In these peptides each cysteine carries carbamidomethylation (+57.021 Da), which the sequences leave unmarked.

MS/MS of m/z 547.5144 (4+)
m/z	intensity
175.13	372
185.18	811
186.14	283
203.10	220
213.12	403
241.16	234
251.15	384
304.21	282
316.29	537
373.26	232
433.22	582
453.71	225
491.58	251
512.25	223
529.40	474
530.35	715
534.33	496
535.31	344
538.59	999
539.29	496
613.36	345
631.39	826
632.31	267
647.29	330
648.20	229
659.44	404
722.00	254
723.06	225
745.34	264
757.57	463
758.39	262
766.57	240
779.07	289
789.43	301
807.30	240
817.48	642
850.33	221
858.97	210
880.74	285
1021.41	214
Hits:
1. IVEEGKPEHFFENPTEER [almost certain]
Elemental formula: C97H143N25O33 | Theoretical neutral mass: 2186.0280 Da | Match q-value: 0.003 | Neutral mass: 2186.028 Da
Labelled peaks: 631.39 (y5) | 185.18 (a2) | 433.22 (y3) | 316.29 (y5²⁺) | 534.33 (y4) | 213.12 (b2) | 175.13 (y1) | 779.07 (b13²⁺) | 304.21 (y2) | 632.31 (y5 isotope) | 745.34 (y6) | 722.00 (b12²⁺) | 766.57 (y12²⁺) | 373.26 (y6²⁺) | 1021.41 (y8) | 858.97 (y14²⁺)

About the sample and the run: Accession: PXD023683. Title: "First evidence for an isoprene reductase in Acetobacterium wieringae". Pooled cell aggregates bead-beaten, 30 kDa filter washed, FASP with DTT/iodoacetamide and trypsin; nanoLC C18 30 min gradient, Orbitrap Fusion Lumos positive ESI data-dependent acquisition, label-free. Experimental condition: organism: enrichment culture (Acetobacterium wieringae and Comamonas sp.); material: cells; medium: H2/bicarbonate minimal medium; treatment: isoprene; time: 10 days. Digestion enzyme: trypsin. The mass spectrometer used was Orbitrap Fusion Lumos, with HCD as the fragmentation method. Expect fragment mass errors of up to 0.5 m/z.